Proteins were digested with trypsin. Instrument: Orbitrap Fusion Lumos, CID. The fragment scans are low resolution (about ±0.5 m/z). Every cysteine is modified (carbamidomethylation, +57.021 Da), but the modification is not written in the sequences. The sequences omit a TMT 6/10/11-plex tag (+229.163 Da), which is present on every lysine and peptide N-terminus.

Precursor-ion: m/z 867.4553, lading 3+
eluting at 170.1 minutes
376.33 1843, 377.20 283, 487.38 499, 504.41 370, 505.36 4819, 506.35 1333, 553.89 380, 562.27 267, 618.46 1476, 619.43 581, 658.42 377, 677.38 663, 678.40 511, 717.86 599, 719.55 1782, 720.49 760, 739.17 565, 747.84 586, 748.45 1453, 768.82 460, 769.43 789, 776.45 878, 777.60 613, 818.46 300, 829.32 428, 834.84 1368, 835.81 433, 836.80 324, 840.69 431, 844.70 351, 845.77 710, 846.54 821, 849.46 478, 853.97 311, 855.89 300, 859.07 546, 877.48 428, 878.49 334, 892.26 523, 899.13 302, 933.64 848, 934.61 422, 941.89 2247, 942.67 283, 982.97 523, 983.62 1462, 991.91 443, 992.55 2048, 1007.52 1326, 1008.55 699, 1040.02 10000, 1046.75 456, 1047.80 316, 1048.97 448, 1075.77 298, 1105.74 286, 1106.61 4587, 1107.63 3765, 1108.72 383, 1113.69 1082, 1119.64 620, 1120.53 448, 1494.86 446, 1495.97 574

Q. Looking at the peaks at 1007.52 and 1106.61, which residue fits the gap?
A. A gap of 99.09 fits valine (V), residue mass 99.07.

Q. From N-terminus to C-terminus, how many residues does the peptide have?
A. A total of 19 residues.

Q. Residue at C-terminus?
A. It is lysine (K).

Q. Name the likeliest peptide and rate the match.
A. QNGEEGYVPTSYIDVTLEK
Certainty: 0.99
Lower-ranked matches: nothing close

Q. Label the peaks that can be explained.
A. 376.33: y1 | 377.20: y1 iso1 | 487.38: y2-H2O | 505.36: y2 | 506.35: y2 iso1 | 618.46: y3 | 619.43: y3 iso1 | 658.42: b4 | 719.55: y4 | 720.49: y4 iso1 | 834.84: b13++ | 933.64: y6 | 934.61: y6 iso1 | 941.89: b15++ | 1007.52: b7 | 1008.55: b7 iso1 | 1040.02: b17-H2O++ or b17-NH3++ | 1046.75: y7 | 1047.80: y7 iso1 | 1106.61: b8 | 1107.63: b8 iso1 | 1494.86: y11

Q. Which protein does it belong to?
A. Formin-binding protein 1-like (FNBP1L, Q5T0N5), residues 582 to 600.